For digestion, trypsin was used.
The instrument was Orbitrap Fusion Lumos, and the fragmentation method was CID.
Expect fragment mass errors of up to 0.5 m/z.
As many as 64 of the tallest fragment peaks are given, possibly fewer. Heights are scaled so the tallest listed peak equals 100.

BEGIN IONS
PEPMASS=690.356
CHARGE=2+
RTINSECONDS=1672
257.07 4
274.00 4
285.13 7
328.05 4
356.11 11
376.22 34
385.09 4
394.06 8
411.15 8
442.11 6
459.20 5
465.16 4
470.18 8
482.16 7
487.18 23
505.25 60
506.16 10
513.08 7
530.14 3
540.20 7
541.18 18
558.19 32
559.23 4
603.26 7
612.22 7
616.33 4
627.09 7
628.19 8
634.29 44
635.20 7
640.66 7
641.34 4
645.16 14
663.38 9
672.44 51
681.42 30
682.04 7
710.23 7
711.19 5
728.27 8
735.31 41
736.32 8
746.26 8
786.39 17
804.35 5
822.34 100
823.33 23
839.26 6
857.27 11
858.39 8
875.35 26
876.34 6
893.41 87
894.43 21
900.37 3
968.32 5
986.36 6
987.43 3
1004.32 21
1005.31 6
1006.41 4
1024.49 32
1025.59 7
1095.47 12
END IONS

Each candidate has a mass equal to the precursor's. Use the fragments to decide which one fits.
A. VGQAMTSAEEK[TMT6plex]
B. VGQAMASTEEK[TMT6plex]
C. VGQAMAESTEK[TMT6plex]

VGQAMASTEEK[TMT6plex], choice B. The matched b and y ions number 15 for A, 19 for B and 15 for C.

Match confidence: 99%
Fragment ions: a3 257.07, b3 285.13, a4 328.05, b4 356.11, y1 376.22, a5 459.20, b5-17 470.18, b5 487.18, y2 505.25, y2 iso1 506.16, b6-18 540.20, b6-17 541.18, b6 558.19, b6 iso1 559.23, y9^2+ 612.22, y3-18 616.33, b7-17 628.19, y3 634.29, y3 iso1 635.20, b7 645.16, prec-18^2+ 681.42, b8-18 728.27, y4 735.31, y4 iso1 736.32, b8 746.26, y5-18 804.35, y5 822.34, y5 iso1 823.33, b9-18 857.27, b9 875.35, y6 893.41, y6 iso1 894.43, b10-18 986.36, b10 1004.32, b10 iso1 1005.31, y7 1024.49, y7 iso1 1025.59, y8 1095.47